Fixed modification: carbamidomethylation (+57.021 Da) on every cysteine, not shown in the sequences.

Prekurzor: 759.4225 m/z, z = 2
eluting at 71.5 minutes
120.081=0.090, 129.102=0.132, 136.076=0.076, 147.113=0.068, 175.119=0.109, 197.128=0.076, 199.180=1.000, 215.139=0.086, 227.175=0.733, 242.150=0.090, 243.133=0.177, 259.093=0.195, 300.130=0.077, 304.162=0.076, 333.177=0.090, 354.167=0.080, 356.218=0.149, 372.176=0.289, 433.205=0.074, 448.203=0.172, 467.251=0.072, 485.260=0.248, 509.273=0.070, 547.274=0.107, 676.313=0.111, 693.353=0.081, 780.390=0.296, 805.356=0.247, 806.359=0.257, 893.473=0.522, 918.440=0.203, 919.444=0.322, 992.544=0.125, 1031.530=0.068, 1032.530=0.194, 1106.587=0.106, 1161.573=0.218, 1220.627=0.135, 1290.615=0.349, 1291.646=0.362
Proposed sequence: ILANNVLSFIEER [99%]
Mods: none | Chemical formula: C68H112N18O21 | Theoretical neutral mass: 1516.8249 Da | Explained intensity: 54% | Organism: Psylliodes chrysocephalus | Observed mass: 1516.830 Da | Order not fixed by the main ion series: F9-I10
Ion assignments:
175.119: y1
304.162: y2
433.205: y3
693.353: y5
780.390: y6
893.473: y7
992.544: y8
1106.587: y9
1220.627: y10
227.175: b2
509.273: b5-NH3
199.180: a2
215.139: int(IE-CO)
243.133: int(IE)
259.093: int(EE)
300.130: int(ANN)
354.167: int(IEE-H2O)
372.176: int(IEE)
120.081: imm(F)

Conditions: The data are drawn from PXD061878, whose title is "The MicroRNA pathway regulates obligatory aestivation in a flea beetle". Derived from Psylliodes chrysocephalus. The proteins underwent trypsin digestion. Setup: Q Exactive, HCD.